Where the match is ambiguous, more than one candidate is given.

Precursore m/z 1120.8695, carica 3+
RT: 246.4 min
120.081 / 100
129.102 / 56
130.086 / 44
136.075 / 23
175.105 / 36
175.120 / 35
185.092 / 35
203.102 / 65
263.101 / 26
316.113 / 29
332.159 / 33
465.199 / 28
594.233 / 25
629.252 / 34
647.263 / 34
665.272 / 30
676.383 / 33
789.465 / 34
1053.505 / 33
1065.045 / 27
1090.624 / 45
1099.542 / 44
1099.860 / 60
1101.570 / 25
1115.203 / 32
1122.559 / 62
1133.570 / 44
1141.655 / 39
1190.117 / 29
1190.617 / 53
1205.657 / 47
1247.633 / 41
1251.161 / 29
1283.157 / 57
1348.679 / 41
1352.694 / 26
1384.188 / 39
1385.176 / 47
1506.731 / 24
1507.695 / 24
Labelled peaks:
175.120 y1
676.383 y5
789.465 y6
1090.624 y9
1205.657 y10
1065.045 y18++
1133.570 y19++
1190.117 y20++
1247.633 y21++
1283.157 y22++
1348.679 y23++
1384.188 y24++
1053.505 y27+++
203.102 b2
465.199 b4
594.233 b5
665.272 b6
1141.655 y10-CH4SO
1101.570 y19-CH4SO++
185.092 b2-H2O
332.159 b3-H2O
647.263 b6-H2O
175.105 a2
1099.542 p-CH4SO+++
1115.203 p-NH3+++
263.101 int(FD)
316.113 int(DEA)
120.081 Imm-F
136.075 Imm-Y
1190.617 y20++ isotope
Possible sequences:
  TTFDEAMADLHTLSEDSYKDSTLIM[Oxidation]QLLR - confident
PTMs: oxidation on M25
Elemental formula: C144H230N36O52S2
Precursor mass error: -1.0 ppm
Intensity explained: 74%
From protein: 14-3-3 protein sigma (SFN, P31947)
Residues: 196-224
Order not shown by the fragments: F3-D4, T12-K19, S21-L23, M25-L28

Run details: The sample comes from Homo sapiens. The sample: material: cell line; strain: OVCA433. Protein digestion was performed with trypsin. Dissociation method: HCD.